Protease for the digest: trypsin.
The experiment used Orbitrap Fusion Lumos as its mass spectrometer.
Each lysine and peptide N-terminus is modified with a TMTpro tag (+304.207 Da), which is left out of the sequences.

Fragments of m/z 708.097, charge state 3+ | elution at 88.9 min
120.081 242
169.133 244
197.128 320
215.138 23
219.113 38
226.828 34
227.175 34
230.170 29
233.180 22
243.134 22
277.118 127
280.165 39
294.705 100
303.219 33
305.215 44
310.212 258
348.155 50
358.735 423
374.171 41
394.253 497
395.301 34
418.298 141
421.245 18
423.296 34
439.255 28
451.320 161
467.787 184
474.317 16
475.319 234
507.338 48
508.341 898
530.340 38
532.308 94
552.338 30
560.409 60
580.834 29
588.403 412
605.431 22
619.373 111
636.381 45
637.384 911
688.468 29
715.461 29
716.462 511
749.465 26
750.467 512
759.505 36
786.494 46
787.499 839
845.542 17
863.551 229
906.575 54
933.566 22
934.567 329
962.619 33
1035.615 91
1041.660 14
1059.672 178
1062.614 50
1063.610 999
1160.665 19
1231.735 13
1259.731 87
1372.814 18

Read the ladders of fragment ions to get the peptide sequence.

Given a precursor m/z of 708.097 and a charge of 3+, the neutral mass equals 2121.269 Da.

y ions read from the C-terminal end; the starting point is water plus a proton (19.018):
y1 451.320: +432.302 = K(+304.21)
y2 508.341: +57.021 = G
y3 637.384: +129.043 = E
y4 750.467: +113.083 = L/I
y5 863.551: +113.084 = L/I
y6 962.619: +99.068 = V
y7 1059.672: +97.053 = P
MH+ - last y ion: 1062.60 = an open gap

Stepping through the b ions from the N-terminus, beginning from a proton (1.007):
b1 418.298: +417.291 = L/I with the terminal +304.21
b2 475.319: +57.021 = G
b3 588.403: +113.084 = L/I
b4 716.462: +128.059 = Q
b5 787.499: +71.037 = A
b6 934.567: +147.068 = F
b7 1063.610: +129.043 = E
b8 1160.665: +97.055 = P
b9 1259.731: +99.066 = V
b10 1372.814: +113.083 = L/I

The peptide assignment is LGIQAFEPVLIEGK, for which the calculated mass is 2121.269 Da. The steps do not tell L from I, so the letters chosen there are not shown by the ladders.

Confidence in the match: secure, 99%
Matched peaks: 451.32 [y1] | 508.34 [y2] | 637.38 [y3] | 750.47 [y4] | 863.55 [y5] | 962.62 [y6] | 1059.67 [y7] | 530.34 [y7²⁺] | 418.30 [b1] | 475.32 [b2] | 588.40 [b3] | 716.46 [b4] | 787.50 [b5] | 934.57 [b6] | 1063.61 [b7] | 1160.67 [b8] | 1259.73 [b9] | 1372.81 [b10] | 619.37 [y3-H2O] | 845.54 [y5-H2O] | 1041.66 [y7-H2O] | 560.41 [a3] | 688.47 [a4] | 759.51 [a5] | 906.58 [a6] | 1035.62 [a7] | 1231.74 [a9] | 169.13 [int(PV-CO)] | 197.13 [int(PV)] | 215.14 [int(IE-CO)] | 219.11 [int(AF)] | 227.18 [int(LI)] | 243.13 [int(IE)] | 277.12 [int(FE)] | 310.21 [int(PVL)] | 348.16 [int(AFE)] | 374.17 [int(FEP)] | 423.30 [int(PVLI)] | 439.26 [int(EPVL)] | 552.34 [int(PVLIE)] | 120.08 [imm(F)] | 305.22 [whole tag]